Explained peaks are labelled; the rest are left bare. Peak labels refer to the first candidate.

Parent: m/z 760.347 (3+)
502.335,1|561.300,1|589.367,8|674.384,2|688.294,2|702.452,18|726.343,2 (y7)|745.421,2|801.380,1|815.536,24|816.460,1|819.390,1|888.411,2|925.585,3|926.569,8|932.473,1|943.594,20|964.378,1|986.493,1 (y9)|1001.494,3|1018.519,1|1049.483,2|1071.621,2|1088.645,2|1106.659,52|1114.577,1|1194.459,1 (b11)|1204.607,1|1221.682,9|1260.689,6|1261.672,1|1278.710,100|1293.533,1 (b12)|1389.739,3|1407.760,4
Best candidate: LGPMSFDSDDEVFLGNSFSSK
Reliability: 0.60
Observed mass: 2278.019 Da

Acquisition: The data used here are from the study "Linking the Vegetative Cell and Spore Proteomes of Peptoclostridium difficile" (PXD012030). Sample species: Clostridioides difficile 630. The sample: strain: 630; method: 15N metabolic labelling; ZIC-HILIC fractionation; nanoLC FT-ICR MS/MS. Protease for the digest: trypsin.